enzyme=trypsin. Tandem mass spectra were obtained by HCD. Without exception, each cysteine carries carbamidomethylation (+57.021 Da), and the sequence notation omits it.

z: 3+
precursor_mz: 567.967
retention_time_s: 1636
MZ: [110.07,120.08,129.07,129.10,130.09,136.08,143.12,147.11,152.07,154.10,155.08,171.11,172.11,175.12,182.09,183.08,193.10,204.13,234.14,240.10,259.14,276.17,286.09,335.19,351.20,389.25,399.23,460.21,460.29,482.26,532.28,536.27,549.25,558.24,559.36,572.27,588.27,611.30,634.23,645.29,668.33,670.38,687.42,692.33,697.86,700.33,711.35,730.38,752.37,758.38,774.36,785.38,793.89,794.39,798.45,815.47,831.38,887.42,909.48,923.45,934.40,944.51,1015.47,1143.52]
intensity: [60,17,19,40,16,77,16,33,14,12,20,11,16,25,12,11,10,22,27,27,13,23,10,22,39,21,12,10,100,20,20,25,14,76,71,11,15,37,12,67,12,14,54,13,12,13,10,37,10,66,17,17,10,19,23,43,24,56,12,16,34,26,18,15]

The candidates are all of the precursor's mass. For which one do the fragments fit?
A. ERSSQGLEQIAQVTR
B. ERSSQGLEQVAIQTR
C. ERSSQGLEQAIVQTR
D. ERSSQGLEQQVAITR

D
The b and y ion matches total 11 for A, 11 for B, 11 for C and 16 for D.

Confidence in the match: firm
Interpreted peaks: 175.12 is y1 +R; 276.17 is y2 +T; 389.25 is y3 +I; 460.29 is y4 +A; 559.36 is y5 +V; 687.42 is y6 +Q; 815.47 is y7 +Q; 944.51 is y8 +E; 460.21 is b4; 588.27 is b5 +Q; 645.29 is b6 +G; 758.38 is b7 +L; 887.42 is b8 +E; 1015.47 is b9 +Q; 1143.52 is b10 +Q; 572.27 is b10(2+); 259.14 is y2-17; 670.38 is y6-17; 798.45 is y7-17; 399.23 is y7-18(2+); 730.38 is a7; 143.12 is internal-GL-28; 171.11 is internal-GL